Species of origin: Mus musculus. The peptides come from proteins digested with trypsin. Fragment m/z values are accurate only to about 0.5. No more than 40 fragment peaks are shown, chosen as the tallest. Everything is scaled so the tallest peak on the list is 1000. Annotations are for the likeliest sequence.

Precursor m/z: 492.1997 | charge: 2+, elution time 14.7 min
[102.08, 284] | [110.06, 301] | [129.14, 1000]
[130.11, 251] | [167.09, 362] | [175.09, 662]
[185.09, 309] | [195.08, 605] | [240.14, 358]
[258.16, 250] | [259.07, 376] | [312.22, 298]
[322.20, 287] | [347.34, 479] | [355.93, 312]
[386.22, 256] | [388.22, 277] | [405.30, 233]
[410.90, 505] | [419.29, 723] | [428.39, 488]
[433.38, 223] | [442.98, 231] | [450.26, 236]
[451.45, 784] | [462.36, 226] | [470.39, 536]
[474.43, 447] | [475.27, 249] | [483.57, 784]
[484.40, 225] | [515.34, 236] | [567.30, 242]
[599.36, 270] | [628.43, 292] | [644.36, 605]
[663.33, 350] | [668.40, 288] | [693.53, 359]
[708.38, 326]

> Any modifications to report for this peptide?
Affirmative: oxidation on M3 and oxidation on M6.

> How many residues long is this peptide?
Length: 7 residues.

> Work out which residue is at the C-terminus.
Arginine (R)

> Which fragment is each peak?
* 102.08 = a1
* 175.09 = y1
* 240.14 = b2-H2O
* 258.16 = b2
* 322.20 = y2
* 388.22 = b3-NH3
* 405.30 = b3
* 450.26 = y3
* 483.57 = parent-H2O^2

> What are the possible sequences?
1. EQM[+15.9949]EQM[+15.9949]R, confident, 99%

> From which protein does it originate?
Cingulin-like protein 1 (Cgnl1, Q6AW69), residues 1092 to 1098.

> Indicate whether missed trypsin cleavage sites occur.
Zero missed sites.